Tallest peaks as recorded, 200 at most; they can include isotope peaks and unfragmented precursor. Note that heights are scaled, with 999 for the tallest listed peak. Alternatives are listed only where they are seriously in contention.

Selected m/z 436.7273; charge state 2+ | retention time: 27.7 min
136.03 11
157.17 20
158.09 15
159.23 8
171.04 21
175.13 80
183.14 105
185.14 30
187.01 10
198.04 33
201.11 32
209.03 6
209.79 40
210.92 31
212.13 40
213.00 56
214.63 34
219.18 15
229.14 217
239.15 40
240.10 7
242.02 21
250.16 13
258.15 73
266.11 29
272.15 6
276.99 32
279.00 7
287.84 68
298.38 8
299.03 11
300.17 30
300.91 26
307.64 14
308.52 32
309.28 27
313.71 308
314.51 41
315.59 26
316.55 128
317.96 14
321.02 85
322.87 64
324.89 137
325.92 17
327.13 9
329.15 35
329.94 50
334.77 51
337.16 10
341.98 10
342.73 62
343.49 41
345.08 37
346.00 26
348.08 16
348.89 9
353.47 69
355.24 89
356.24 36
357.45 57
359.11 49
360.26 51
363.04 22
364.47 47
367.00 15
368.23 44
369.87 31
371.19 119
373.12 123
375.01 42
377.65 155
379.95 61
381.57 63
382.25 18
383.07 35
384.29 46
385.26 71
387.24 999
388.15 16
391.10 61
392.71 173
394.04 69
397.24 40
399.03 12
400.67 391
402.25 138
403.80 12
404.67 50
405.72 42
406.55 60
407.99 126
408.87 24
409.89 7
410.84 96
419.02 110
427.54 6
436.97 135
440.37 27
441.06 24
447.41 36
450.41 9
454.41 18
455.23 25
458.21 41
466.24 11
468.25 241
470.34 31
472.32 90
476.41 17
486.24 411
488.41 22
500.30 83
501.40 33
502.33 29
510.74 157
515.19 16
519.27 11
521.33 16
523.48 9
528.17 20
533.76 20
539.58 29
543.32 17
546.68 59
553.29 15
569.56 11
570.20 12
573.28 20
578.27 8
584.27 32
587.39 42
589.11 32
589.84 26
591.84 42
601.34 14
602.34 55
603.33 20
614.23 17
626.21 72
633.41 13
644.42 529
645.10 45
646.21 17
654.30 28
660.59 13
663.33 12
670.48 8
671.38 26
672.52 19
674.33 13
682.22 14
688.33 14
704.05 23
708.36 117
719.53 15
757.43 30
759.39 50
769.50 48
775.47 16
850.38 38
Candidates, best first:
#1 LDSGIPDR - 0.95
Elemental formula: C36H61N11O14
Theoretical neutral mass: 871.4399 Da
Error: +0.1 ppm
Intensity explained: 36%
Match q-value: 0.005
Measured neutral mass: 871.440 Da
What each peak is:
175.13: y1
387.24: y3
500.30: y4
644.42: y6
759.39: y7
229.14: b2
373.12: b4
486.24: b5
157.17: y1-H2O
313.71: y6-H2O 2+
371.19: y7-H2O 2+
355.24: b4-H2O
468.25: b5-H2O
201.11: a2
388.15: y3 13C
501.40: y4 13C

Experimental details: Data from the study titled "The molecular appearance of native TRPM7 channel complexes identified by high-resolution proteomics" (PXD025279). Cleavage enzyme: trypsin. Spectra were acquired on LTQ Orbitrap Elite. Fragment m/z values are accurate only to about 0.5.